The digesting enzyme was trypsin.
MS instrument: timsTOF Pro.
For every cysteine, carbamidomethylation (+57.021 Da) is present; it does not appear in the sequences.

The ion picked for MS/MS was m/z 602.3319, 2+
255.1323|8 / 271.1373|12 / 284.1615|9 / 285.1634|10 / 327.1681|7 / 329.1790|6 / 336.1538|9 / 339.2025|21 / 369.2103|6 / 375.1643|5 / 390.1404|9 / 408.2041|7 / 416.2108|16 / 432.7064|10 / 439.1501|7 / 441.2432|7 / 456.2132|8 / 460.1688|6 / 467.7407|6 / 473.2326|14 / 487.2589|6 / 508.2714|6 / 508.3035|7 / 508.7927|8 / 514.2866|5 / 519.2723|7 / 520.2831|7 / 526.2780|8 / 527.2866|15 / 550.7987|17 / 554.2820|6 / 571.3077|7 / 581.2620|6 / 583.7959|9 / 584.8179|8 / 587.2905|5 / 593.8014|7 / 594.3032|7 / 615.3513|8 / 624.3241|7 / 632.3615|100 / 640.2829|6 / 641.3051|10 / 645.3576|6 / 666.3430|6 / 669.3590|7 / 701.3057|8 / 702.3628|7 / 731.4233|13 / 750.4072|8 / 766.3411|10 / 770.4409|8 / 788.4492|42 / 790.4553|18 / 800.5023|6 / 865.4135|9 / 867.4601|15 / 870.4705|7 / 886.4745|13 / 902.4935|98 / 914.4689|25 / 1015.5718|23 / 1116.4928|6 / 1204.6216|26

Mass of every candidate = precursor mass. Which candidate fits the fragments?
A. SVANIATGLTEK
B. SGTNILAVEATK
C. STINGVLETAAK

It is C, STINGVLETAAK.

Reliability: secure
Peak assignments: y5 = 519.2723 | y6 +L = 632.3615 | y7 +V = 731.4233 | y8 +G = 788.4492 | y9 +N = 902.4935 | y10 +I = 1015.5718 | b4 = 416.2108 | b5 +G = 473.2326 | y8-H2O = 770.4409 | b3-H2O = 284.1615 | b5-NH3 = 456.2132 | b6-H2O = 554.2820 | NGV internal = 271.1373 | TIN internal = 329.1790